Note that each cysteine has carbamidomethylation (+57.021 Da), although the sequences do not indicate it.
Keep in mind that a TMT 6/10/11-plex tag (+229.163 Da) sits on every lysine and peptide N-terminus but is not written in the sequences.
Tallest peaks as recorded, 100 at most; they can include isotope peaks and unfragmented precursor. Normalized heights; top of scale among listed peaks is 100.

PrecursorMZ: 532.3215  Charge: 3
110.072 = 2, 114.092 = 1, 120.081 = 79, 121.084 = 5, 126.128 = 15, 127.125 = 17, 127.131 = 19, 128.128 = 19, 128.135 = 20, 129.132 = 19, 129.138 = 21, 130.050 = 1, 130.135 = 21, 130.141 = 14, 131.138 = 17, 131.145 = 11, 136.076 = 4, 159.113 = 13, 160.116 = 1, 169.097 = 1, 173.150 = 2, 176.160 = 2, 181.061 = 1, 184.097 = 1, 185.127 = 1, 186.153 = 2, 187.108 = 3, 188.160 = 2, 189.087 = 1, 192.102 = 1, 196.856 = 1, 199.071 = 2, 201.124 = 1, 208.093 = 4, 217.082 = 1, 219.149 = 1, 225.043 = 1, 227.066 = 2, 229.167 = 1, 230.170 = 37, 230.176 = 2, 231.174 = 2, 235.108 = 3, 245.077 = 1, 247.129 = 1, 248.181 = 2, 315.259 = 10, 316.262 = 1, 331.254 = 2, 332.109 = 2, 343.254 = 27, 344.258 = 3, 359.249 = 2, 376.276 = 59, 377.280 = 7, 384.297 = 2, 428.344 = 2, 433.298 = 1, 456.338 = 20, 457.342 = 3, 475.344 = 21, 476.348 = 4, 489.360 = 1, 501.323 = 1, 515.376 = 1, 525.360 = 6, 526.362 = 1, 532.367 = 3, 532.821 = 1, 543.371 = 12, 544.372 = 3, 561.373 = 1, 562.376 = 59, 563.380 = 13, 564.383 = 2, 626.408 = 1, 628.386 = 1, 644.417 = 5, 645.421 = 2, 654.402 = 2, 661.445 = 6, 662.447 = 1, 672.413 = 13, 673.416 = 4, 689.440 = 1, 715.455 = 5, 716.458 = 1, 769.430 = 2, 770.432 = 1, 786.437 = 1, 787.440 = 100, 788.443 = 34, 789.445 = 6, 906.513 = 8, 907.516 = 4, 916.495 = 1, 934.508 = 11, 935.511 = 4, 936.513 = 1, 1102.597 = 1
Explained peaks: 376.28 y1 +K, 475.34 y2 +V, 562.38 y3 +S, 661.45 y4 +V, 343.25 b1 +L, 456.34 b2 +L, 543.37 b3 +S, 672.41 b4 +E, 787.44 b5 +D, 934.51 b6 +F, 359.25 y1-NH3, 644.42 y4-NH3, 906.51 y6-NH3, 525.36 b3-H2O, 654.40 b4-H2O, 769.43 b5-H2O, 916.50 b6-H2O, 1102.60 b8-H2O, 315.26 a1, 428.34 a2, 515.38 a3, 159.11 VS-CO internal, 169.10 VS-H2O internal, 187.11 VS internal, 189.09 SE-CO internal, 199.07 SE-H2O internal, 201.12 LS internal, 217.08 SE internal, 227.07 ED-H2O internal, 245.08 ED internal, 332.11 SED internal, 120.08 imm F, 230.17 cleaved tag, 126.13 reporter ion, 127.13 reporter ion, 127.13 reporter ion, 128.13 reporter ion, 128.14 reporter ion, 129.13 reporter ion, 129.14 reporter ion, 130.14 reporter ion, 130.14 reporter ion, 131.14 reporter ion, 131.15 reporter ion, 121.08 imm F iso1, 160.12 VS-CO internal iso1, 231.17 cleaved tag iso1, 316.26 a1 iso1, 344.26 b1 iso1, 377.28 y1 iso1, 457.34 b2 iso1, 476.35 y2 iso1, 526.36 b3-H2O iso1, 544.37 b3 iso1, 563.38 y3 iso1, 564.38 y3 iso2, 645.42 y4-NH3 iso1, 662.45 y4 iso1, 673.42 b4 iso1, 770.43 b5-H2O iso1, 788.44 b5 iso1, 789.45 b5 iso2, 907.52 y6-NH3 iso1, 935.51 b6 iso1, 936.51 b6 iso2
Call: LLSEDFVSVK
Chance of being right: 0.99
PTMs: only the fixed ones; Formula: C68[13C]8H125N13[15N]2O21; Error: +2.7 ppm; Bonds covered: 9 of 9; Protein: Spermatogenesis-associated protein 20 (SPATA20, Q8TB22); Residues: 129-138; Stretches of unproven order: none

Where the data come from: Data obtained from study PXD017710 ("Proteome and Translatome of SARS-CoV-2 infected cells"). The analysed material came from Homo sapiens. Experimental condition: run type: fraction series; material: cells; fraction: 5. The digest was prepared with trypsin. Instrument: Q Exactive HF; fragmentation: HCD.